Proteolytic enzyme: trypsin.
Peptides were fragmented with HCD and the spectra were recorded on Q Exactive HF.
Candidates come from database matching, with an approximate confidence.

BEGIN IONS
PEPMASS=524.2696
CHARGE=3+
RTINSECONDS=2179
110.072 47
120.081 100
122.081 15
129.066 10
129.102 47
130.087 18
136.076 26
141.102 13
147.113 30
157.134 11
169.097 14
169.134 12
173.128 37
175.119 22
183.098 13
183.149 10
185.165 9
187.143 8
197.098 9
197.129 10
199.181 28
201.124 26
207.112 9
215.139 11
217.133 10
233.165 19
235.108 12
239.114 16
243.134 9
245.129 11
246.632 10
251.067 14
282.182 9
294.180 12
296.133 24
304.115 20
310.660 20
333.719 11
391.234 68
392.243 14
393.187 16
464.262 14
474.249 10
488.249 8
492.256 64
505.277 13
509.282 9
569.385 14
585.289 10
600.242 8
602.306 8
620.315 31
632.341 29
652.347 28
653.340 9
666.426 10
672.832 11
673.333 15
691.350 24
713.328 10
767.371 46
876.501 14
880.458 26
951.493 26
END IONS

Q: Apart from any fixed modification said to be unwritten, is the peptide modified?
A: No reportable modification.

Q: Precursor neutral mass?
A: 1569.787 Da, i.e. (m/z − 1.00728) × 3.

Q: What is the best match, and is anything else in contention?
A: HTGPVQALDFNPFK
Assignment confidence: 99%
Also possible: none

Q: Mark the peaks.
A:
- immonium F, 120.08
- y3, 391.23
- b5, 492.26
- y1-18, 129.10
- immonium H, 110.07
- y6, 767.37
- b6, 620.32
- y1, 147.11
- y5, 652.35
- y7, 880.46
- y8, 951.49
- b7, 691.35
- b3, 296.13
- b6(2+), 310.66
- y1-17, 130.09
- b2, 239.11
- b4, 393.19
- a5, 464.26
- y4, 505.28
- internal PV-28, 169.13
- y2, 294.18
- internal PF, 245.13
- b5(2+), 246.63
- b5-18, 474.25
- internal PV, 197.13
- internal PF-28, 217.13
- b4(2+), 197.10
- y4-17, 488.25
- b6-18, 602.31